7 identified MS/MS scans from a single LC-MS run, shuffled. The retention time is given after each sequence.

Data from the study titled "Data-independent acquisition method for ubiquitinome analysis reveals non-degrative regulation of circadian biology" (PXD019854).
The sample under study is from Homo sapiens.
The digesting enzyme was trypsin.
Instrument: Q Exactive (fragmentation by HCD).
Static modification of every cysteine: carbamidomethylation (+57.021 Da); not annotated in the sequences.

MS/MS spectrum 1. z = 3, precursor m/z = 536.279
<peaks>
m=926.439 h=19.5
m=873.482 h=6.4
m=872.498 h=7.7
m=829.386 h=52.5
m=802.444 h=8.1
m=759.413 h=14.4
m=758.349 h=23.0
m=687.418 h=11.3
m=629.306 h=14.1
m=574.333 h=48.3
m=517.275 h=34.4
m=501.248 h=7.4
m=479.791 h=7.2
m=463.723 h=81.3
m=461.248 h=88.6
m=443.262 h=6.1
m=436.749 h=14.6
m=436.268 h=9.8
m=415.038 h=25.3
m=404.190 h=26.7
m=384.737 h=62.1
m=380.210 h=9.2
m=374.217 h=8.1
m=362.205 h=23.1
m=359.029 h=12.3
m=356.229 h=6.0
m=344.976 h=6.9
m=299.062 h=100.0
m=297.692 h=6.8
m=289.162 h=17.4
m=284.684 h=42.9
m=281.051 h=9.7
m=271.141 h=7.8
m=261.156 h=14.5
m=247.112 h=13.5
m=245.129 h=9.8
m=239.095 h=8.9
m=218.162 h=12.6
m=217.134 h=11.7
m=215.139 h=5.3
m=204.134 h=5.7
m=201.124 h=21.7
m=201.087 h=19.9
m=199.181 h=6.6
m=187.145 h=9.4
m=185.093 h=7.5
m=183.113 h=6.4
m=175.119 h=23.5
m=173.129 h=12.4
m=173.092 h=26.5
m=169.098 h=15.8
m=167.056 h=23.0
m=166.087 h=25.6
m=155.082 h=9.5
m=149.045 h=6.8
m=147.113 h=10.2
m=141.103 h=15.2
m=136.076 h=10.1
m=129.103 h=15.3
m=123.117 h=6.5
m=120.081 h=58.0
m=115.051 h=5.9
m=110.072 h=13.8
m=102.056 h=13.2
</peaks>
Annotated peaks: 175.119 y(1), 374.217 y(3), 461.248 y(4), 574.333 y(5), 687.418 y(6), 802.444 y(7), 873.482 y(8), 247.112 b(2), 183.113 b(2)-CH4SO
Ranking:
* VM[Oxidation]SK[GG]SAADLISQAR	99%
Looks chimeric with: FPAEQYYR, 2+, precursor 537.26. Ions: 245.129 b(2), 501.248 y(3), 629.306 y(4), 758.349 y(5), 829.386 y(6), 926.439 y(7)
RT (min): 45.1

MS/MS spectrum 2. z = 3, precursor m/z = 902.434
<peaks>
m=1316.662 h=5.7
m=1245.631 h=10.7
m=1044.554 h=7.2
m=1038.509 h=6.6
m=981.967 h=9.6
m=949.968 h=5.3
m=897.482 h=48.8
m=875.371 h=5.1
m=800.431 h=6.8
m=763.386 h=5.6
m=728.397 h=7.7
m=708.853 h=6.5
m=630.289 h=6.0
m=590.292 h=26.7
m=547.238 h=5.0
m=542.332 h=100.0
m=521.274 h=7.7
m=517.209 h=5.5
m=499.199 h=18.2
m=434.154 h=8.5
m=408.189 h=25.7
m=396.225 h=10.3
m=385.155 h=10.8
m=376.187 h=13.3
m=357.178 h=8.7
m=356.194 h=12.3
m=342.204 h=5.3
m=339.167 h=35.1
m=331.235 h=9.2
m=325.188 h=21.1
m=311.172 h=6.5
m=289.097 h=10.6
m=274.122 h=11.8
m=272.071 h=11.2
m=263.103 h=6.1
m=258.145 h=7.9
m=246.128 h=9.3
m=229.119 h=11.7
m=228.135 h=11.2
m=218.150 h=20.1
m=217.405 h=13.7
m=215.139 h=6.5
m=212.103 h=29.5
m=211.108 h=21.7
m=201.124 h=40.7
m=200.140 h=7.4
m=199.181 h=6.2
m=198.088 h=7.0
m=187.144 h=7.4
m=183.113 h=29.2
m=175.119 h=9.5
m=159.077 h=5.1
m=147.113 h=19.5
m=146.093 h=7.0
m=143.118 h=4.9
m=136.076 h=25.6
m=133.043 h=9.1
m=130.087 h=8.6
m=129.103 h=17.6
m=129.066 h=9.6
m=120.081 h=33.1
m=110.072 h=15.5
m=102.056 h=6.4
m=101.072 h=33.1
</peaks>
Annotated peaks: 147.113 y(1), 218.150 y(2), 331.235 y(3), 542.332 y(5), 728.397 y(7), 708.853 y(12)++, 981.967 y(16)++, 1038.509 y(17)++, 229.119 b(2), 357.178 b(3), 517.209 b(4), 630.289 b(5), 129.103 y(1)-H2O, 130.087 y(1)-NH3, 200.140 y(2)-H2O, 949.968 y(16)-CH4SO++, 211.108 b(2)-H2O, 339.167 b(3)-H2O, 499.199 b(4)-H2O, 102.056 a(1), 201.124 a(2), 212.103 internal-PN, 228.135 internal-VQ, 246.128 internal-CL-CO, 274.122 internal-CL, 289.097 internal-QC, 325.188 internal-PNI, 396.225 internal-PNIA, 434.154 internal-ICC, 547.238 internal-CLIC, 101.072 immonium Q, 110.072 immonium H, 133.043 immonium C(cam), 136.076 immonium Y
Ranking:
* EVQCLICCLLHQM[Oxidation]YIADPNIAK	99%
RT (min): 90.8

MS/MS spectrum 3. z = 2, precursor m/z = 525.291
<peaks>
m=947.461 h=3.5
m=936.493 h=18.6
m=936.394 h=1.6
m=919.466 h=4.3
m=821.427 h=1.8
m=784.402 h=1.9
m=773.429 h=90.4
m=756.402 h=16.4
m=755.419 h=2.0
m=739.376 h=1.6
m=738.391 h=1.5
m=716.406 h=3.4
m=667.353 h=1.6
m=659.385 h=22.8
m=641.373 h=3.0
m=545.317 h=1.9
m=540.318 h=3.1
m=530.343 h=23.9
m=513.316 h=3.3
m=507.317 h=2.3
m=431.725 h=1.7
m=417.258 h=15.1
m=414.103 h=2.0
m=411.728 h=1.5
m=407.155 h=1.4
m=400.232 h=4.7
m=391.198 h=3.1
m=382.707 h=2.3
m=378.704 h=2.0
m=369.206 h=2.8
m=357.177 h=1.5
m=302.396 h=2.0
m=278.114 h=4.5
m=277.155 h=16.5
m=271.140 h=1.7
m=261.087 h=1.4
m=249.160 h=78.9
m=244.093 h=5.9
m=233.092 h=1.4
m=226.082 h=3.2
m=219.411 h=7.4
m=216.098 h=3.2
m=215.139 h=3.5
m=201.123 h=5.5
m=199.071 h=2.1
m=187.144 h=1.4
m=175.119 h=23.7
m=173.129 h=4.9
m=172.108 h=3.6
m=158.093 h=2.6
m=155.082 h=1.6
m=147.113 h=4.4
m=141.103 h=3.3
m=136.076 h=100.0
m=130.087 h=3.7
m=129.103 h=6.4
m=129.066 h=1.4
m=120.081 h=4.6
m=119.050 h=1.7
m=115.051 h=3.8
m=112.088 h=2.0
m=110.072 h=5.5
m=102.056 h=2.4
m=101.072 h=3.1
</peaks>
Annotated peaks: 175.119 y(1), 417.258 y(2), 530.343 y(3), 659.385 y(4), 773.429 y(5), 936.493 y(6), 277.155 b(2), 391.198 b(3), 158.093 y(1)-NH3, 400.232 y(2)-NH3, 513.316 y(3)-NH3, 641.373 y(4)-H2O, 755.419 y(5)-H2O, 756.402 y(5)-NH3, 378.704 y(5)-NH3++, 919.466 y(6)-NH3, 249.160 a(2), 216.098 internal-NE-CO, 226.082 internal-NE-H2O, 244.093 internal-NE, 278.114 internal-YN, 357.177 internal-NEL, 407.155 internal-YNE, 102.056 immonium E, 112.088 immonium R-NH3, 136.076 immonium Y
Ranking:
* LYNELK[GG]R	99%
RT (min): 23.4

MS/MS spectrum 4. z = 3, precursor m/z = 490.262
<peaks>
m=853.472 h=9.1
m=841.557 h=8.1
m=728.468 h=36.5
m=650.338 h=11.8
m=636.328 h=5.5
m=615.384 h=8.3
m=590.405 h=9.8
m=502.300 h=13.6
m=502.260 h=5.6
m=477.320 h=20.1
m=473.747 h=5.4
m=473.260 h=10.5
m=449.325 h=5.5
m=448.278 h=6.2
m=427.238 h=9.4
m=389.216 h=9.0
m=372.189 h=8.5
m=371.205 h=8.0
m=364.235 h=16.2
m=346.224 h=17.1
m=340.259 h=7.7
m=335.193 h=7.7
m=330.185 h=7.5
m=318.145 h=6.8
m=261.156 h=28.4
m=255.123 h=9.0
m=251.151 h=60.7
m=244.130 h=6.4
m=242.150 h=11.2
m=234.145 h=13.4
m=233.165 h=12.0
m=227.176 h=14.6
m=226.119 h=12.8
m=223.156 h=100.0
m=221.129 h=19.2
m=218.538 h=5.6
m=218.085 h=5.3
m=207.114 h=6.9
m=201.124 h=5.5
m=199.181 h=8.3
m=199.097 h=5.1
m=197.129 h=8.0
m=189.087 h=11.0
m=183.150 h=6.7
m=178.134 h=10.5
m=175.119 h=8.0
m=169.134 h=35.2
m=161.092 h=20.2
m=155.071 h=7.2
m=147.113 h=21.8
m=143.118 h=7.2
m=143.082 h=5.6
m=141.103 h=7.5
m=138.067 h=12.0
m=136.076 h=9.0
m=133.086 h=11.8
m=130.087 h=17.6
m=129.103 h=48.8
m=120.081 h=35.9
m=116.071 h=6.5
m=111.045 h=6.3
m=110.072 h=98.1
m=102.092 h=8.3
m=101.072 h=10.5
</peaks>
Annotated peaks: 147.113 y(1), 234.145 y(2), 335.193 y(3), 448.278 y(4), 650.338 y(6), 189.087 b(2), 129.103 y(1)-H2O, 130.087 y(1)-NH3, 502.260 y(8)-NH3++, 318.145 b(3)-H2O, 161.092 a(2), 101.072 immonium Q, 120.081 immonium F
Ranking:
* TSFLQK[GG]SDLTSK	99%
RT (min): 46.6

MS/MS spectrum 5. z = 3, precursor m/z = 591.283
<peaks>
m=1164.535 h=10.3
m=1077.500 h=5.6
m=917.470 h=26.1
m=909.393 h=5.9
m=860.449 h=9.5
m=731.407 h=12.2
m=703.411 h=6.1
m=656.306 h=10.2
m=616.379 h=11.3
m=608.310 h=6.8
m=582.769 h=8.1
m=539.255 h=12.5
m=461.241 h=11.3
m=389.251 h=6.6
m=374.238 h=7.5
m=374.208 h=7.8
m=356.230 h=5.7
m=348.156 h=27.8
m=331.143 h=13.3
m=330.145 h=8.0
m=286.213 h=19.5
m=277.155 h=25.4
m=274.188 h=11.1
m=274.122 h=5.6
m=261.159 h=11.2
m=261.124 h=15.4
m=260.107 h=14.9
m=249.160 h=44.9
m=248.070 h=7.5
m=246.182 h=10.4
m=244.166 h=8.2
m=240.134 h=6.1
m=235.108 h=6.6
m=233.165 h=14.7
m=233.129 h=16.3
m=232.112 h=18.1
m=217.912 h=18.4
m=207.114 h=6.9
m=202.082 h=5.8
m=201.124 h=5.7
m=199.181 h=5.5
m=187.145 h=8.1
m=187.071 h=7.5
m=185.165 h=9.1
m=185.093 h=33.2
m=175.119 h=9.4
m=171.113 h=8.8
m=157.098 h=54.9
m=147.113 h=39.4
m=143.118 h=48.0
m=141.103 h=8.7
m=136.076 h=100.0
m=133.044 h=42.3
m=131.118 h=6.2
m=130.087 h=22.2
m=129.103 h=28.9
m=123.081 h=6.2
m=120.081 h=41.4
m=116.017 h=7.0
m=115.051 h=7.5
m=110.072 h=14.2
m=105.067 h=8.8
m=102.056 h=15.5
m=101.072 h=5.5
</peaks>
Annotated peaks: 147.113 y(1), 246.182 y(2), 374.238 y(3), 616.379 y(4), 731.407 y(5), 860.449 y(6), 917.470 y(7), 1077.500 y(8), 539.255 y(8)++, 1164.535 y(9), 582.769 y(9)++, 656.306 y(10)++, 185.093 b(2), 348.156 b(3), 461.241 b(4), 608.310 b(5), 129.103 y(1)-H2O, 130.087 y(1)-NH3, 356.230 y(3)-H2O, 330.145 b(3)-H2O, 157.098 a(2), 187.071 internal-GE, 207.114 internal-FS-CO, 233.129 internal-PY-CO, 233.165 internal-LF-CO, 235.108 internal-FS, 248.070 internal-SC, 249.160 internal-YL-CO, 261.124 internal-PY, 261.159 internal-LF, 277.155 internal-YL, 374.208 internal-PYL, 101.072 immonium Q, 102.056 immonium E, 120.081 immonium F, 133.044 immonium C(cam), 136.076 immonium Y
Ranking:
* SPYLFSCGEDK[GG]QVK	99%
RT (min): 49.4

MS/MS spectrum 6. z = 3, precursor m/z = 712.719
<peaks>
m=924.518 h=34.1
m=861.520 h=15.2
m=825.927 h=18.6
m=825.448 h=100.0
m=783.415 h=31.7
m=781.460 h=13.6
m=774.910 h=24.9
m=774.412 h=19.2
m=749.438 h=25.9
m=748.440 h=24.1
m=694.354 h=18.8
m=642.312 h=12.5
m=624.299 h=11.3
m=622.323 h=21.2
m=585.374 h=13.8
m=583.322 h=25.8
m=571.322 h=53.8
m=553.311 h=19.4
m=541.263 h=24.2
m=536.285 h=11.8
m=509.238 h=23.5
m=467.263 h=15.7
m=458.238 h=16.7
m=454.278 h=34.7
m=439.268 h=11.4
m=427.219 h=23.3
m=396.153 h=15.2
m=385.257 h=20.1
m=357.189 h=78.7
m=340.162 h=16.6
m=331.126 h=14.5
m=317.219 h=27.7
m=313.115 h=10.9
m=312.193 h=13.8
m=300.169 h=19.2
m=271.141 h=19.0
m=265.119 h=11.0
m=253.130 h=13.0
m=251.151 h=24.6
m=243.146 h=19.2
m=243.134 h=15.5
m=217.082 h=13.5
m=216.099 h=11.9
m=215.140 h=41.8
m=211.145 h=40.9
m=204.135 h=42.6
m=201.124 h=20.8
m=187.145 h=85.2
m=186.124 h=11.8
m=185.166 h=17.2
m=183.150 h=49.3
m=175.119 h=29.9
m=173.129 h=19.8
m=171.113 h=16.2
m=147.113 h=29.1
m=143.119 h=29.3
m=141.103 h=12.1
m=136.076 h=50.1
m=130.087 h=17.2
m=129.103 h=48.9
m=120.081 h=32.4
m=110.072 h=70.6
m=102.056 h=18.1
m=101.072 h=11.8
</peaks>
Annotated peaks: 147.113 y(1), 204.135 y(2), 317.219 y(3), 454.278 y(4), 583.322 y(5), 825.448 y(7), 924.518 y(8), 783.415 y(14)++, 357.189 b(2), 458.238 b(3), 571.322 b(4), 781.460 b(6), 129.103 y(1)-H2O, 130.087 y(1)-NH3, 186.124 y(2)-H2O, 694.354 y(6)-H2O, 774.412 y(14)-H2O++, 340.162 b(2)-NH3, 553.311 b(4)-H2O, 143.119 internal-LG-CO, 171.113 internal-LG, 173.129 internal-TV-CO, 183.150 internal-IP-CO, 187.145 internal-TI-CO, 201.124 internal-TV, 211.145 internal-IP, 215.140 internal-TI, 216.099 internal-NT, 217.082 internal-TD, 243.134 internal-IE, 251.151 internal-HL, 312.193 internal-TIP, 313.115 internal-TDN-H2O, 331.126 internal-TDN, 396.153 internal-EEH, 427.219 internal-PLTD, 509.238 internal-IEEH, 541.263 internal-PLTDN, 642.312 internal-PLTDNT, 102.056 immonium E, 110.072 immonium H, 774.910 y(14)-H2O++ isotope
Ranking:
* NK[GG]TIPLTDNTVIEEHLGK	90%
RT (min): 67.5

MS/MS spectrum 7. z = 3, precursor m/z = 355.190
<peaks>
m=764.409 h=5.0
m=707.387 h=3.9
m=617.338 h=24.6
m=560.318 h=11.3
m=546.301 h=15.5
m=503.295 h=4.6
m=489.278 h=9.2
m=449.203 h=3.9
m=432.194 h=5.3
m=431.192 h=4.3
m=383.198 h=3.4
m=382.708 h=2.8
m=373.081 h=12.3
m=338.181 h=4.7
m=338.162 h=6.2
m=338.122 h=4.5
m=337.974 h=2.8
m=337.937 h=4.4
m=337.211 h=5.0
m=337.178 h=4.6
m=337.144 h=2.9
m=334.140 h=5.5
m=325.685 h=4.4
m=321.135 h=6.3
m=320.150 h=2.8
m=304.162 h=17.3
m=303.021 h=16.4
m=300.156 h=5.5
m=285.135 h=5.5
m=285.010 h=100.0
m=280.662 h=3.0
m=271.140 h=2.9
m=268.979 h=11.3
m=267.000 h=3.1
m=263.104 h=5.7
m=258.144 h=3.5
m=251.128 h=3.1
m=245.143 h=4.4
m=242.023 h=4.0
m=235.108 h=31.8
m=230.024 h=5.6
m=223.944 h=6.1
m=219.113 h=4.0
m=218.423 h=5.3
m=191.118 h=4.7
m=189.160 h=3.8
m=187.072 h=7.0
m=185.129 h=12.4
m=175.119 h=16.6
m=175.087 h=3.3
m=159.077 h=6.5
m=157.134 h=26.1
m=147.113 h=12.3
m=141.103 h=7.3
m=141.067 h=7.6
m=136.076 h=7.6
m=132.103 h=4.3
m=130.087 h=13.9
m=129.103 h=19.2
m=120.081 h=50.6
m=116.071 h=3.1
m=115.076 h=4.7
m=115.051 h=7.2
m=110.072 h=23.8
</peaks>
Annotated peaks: 175.119 y(1), 304.162 y(2), 546.301 y(3), 617.338 y(4), 764.409 y(5), 382.708 y(5)++, 185.129 b(2), 300.156 b(3), 157.134 a(2), 334.140 internal-ADF, 120.081 immonium F
Ranking:
* LADFAK[GG]ER	99%
RT (min): 25.8